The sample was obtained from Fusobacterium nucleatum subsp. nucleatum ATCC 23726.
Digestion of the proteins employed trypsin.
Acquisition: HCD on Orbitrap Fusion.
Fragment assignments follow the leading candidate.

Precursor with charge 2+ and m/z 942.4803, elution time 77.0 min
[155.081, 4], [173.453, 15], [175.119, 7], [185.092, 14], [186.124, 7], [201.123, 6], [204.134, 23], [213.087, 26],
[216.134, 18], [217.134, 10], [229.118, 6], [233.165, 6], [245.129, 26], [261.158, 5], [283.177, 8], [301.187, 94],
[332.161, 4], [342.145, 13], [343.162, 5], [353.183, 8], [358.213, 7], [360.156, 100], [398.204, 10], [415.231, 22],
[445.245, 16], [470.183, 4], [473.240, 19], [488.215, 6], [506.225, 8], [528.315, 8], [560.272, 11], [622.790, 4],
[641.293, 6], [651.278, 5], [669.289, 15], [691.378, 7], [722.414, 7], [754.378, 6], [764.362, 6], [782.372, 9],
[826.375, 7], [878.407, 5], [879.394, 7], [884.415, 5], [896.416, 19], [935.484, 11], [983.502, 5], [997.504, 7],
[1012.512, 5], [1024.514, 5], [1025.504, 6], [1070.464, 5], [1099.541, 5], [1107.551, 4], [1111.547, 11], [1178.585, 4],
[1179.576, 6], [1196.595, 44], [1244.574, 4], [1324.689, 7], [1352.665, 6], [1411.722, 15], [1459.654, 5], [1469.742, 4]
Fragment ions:
internal-PG: 155.08
a2: 185.09
y2-H2O: 186.12
internal-IS: 201.12
y2: 204.13
b2: 213.09
internal-SK: 216.13
internal-PF-CO: 217.13
internal-FI-CO: 233.17
internal-PF: 245.13
internal-FI: 261.16
y3-H2O: 283.18
y3: 301.19
a3: 332.16
b3-H2O: 342.15
internal-PSGT: 343.16
internal-PFI: 358.21
b3: 360.16
y4-NH3: 398.20
y4: 415.23
a4: 445.25
b4: 473.24
internal-PSGTY: 506.23
y5: 528.32
b5: 560.27
internal-PSGTYY: 669.29
y6: 691.38
y9: 1012.51
y10: 1099.54
y11-H2O: 1178.59
y11-NH3: 1179.58
y11: 1196.60
y12: 1324.69
y13: 1411.72
b13: 1469.74
First choice: DPFISKPSGTYYLNPGK
Estimated probability: 99%
Next best: nothing close
Modified residues: none; Elemental formula: C88H130N20O26; Error: -0.2 ppm; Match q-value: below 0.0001; From protein: Autotransporter beta-domain protein (HMPREF0397_0697, D5RBW2); Protein positions: 323-339; Observed mass: 1882.946 Da; Stretches of unproven order: D1-P2, G9-Y11, G16-K17